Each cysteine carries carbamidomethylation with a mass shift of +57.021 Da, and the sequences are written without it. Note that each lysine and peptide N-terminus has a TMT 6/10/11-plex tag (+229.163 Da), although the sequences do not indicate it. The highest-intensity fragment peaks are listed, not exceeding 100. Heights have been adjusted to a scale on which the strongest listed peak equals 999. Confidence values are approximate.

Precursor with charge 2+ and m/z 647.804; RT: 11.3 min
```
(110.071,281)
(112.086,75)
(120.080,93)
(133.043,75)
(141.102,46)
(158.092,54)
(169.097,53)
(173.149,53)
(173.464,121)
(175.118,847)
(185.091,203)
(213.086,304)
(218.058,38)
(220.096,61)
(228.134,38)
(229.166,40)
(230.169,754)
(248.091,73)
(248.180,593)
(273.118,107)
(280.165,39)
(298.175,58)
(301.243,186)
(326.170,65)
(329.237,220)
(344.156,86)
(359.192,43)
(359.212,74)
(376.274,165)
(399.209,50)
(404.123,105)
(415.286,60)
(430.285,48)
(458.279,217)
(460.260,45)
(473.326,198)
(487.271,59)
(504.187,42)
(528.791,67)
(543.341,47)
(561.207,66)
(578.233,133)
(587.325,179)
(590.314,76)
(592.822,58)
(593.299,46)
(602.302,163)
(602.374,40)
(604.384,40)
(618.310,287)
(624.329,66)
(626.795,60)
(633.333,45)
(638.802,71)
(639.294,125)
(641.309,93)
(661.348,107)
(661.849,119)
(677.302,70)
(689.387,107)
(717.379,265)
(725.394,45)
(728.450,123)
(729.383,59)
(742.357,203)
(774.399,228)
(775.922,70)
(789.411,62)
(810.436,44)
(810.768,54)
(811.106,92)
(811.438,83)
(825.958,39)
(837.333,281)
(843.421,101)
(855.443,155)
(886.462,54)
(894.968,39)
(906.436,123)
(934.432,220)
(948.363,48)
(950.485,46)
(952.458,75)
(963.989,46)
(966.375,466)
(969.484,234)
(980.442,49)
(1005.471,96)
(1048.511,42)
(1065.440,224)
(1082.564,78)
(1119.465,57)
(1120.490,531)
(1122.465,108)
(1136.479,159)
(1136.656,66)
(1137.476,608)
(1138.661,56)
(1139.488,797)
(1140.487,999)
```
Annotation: y1 (175.12) | y5 (578.23) | y6 (677.30) | y7 (837.33) | y8 (966.38) | b1 (329.24) | b2 (458.28) | b3 (618.31) | b4 (717.38) | b5 (774.40) | b6 (934.43) | b7 (1005.47) | b8 (1120.49) | y1-NH3 (158.09) | y2-NH3 (273.12) | y3-NH3 (344.16) | y4-NH3 (504.19) | y5-NH3 (561.21) | y8-H2O (948.36) | a1 (301.24) | a2 (430.29) | a3 (590.31) | a4 (689.39) | a6 (906.44) | parent-H2O++ (638.80) | parent-NH3++ (639.29) | internal-GCAD (404.12) | imm(R-NH3) (112.09) | imm(C(cam)) (133.04) | tag ion (230.17)
Peptide: VECVGCADR, probability 99%
Formula: C48[13C]4H88N15[15N]O18S2
Share of listed intensity explained: 40%
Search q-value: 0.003
Protein: glycine--tRNA ligase (CTHT_0023340, G0S4S3)
Species: Chaetomium thermophilum
Neutral mass: 1293.593 Da
Termini: one end was not made by the enzyme
Order not shown by the fragments: none

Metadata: Sample from Thermochaetoides thermophila. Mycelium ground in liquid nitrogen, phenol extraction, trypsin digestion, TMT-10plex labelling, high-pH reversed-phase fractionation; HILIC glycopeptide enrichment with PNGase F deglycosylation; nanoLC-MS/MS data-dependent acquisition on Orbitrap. Digestion protease: trypsin. How were the spectra acquired? On Q Exactive Plus, using HCD.